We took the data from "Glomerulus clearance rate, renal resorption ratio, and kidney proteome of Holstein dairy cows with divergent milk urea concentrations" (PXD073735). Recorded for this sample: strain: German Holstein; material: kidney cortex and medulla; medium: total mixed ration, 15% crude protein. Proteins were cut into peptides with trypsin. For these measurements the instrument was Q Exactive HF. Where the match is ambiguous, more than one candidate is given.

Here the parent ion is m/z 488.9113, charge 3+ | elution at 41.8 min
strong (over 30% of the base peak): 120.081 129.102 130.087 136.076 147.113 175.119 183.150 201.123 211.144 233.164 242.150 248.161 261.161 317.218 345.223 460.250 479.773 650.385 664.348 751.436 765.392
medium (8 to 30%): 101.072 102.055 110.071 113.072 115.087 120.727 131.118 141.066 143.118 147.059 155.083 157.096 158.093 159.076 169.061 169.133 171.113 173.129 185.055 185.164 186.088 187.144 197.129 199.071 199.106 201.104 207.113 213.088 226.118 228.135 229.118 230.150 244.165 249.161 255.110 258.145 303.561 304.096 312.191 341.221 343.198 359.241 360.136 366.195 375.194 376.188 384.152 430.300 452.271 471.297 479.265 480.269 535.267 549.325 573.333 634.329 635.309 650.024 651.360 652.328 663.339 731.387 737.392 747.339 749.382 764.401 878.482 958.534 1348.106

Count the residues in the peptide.
Length: 13 residues.

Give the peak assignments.
136.08 is Y immonium, 129.10 is y1-H2O, 147.11 is y1, 479.77 is y9-H2O++, 751.44 is y7, 650.39 is y6, 317.22 is y3, 130.09 is y1-NH3, 186.09 is b2, 102.06 is E immonium, 169.06 is b2-NH3, 480.27 is y9-NH3++, 958.53 is y9-H2O, 430.30 is y4, 101.07 is Q immonium, 244.17 is y5++, 228.14 is GIG internal, 341.22 is GIGL internal, 360.14 is b3, 158.09 is a2

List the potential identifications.
ANC(pam)EPQTYGIGLK 0.99